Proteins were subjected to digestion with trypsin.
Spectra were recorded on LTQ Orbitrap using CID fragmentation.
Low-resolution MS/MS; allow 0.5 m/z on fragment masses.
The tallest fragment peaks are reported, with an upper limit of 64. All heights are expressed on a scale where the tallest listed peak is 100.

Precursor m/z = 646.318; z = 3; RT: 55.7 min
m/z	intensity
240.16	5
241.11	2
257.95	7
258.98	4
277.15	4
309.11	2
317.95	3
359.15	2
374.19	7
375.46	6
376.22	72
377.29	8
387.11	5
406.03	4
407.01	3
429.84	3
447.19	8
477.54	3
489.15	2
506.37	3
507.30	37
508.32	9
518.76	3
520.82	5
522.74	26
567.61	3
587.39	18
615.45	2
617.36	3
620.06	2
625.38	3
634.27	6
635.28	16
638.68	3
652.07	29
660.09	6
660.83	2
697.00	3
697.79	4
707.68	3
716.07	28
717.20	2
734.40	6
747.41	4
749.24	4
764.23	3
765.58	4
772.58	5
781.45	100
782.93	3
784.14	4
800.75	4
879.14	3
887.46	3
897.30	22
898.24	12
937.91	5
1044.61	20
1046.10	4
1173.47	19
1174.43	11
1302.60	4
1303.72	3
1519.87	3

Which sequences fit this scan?
[TMT6plex]-M[Oxidation]LDEYFEEQMK[TMT6plex] (0.99)

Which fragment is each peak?
y1 at 376.22; y2 at 507.30; b8++ at 652.07; b6++ at 522.74; b5 at 897.30; b6 at 1044.61; b7 at 1173.47; b7++ or b3-H2O at 587.39; y3 at 635.28; b5 13C at 898.24; b7 13C at 1174.43; y2 13C at 508.32; y5++ at 447.19; b4 at 734.40; y6++ at 520.82; b8 at 1302.60; y4-NH3 at 747.41; y3-H2O at 617.36; b8 13C at 1303.72

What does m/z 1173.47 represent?
The annotation at m/z 1173.47 is b7, which stands for the first 7 residues (MLDEYFE), charge 1+.

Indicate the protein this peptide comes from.
Probable ATP-dependent RNA helicase DDX27 (DDX27, Q96GQ7), residues 345 to 355.